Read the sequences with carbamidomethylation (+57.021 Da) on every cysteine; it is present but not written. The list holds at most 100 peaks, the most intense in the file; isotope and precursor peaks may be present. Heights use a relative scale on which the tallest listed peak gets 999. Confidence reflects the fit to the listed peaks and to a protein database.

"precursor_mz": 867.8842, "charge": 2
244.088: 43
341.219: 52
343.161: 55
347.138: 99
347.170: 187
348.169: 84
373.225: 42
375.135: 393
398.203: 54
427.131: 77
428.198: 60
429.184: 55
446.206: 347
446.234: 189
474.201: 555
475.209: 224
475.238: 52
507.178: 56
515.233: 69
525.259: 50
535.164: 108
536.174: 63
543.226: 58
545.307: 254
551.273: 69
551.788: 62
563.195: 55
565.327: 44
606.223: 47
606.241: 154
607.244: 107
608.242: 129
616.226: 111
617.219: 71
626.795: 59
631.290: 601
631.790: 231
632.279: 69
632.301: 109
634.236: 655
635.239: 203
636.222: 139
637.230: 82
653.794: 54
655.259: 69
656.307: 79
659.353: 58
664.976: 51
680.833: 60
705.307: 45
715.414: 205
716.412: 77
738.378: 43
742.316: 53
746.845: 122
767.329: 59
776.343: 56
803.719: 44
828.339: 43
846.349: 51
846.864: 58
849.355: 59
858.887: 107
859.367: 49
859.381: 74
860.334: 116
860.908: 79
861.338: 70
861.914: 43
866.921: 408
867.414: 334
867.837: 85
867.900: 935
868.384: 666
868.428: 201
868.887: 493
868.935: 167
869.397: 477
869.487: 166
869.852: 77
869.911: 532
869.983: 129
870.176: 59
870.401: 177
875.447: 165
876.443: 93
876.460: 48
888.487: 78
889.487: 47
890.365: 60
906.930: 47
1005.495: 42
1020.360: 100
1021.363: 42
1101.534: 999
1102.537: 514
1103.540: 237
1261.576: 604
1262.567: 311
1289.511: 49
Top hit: AGDMVCPECGLVVGDR
Confidence: confident
PTMs: only the fixed ones
Error: +0.2 ppm
Matched intensity: 49%
Backbone bonds with an ion: 8 of 15
Precursor neutral mass: 1733.754 Da
Peak annotations:
| m/z | ion |
|---|---|
| 347.138 | a4 |
| 347.170 | y3 |
| 348.169 | y3 13C |
| 375.135 | b4 |
| 446.206 | a5 |
| 446.234 | y4 |
| 474.201 | b5 |
| 475.209 | b5 13C |
| 545.307 | y5 |
| 551.273 | y10^2 |
| 606.241 | a6 |
| 607.244 | a6 13C |
| 616.226 | b6-18 |
| 631.290 | y11^2 |
| 631.790 | y11^2 13C |
| 634.236 | b6 |
| 635.239 | b6 13C |
| 656.307 | internal PECGLV |
| 680.833 | y12^2 |
| 715.414 | y7 |
| 716.412 | y7 13C |
| 858.887 | precursor-18^2 |
| 859.367 | precursor-17^2 |
| 859.381 | precursor-18^2 13C |
| 860.334 | b8 |
| 861.338 | b8 13C |
| 875.447 | y8 |
| 876.443 | y8 13C |
| 1020.360 | b9 |
| 1021.363 | b9 13C |
| 1101.534 | y10 |
| 1102.537 | y10 13C |
| 1103.540 | y10 13C2 |
| 1261.576 | y11 |

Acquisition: The biological source of the sample is Adineta vaga. Peptides were produced with trypsin as the protease. For these measurements the instrument was timsTOF Pro.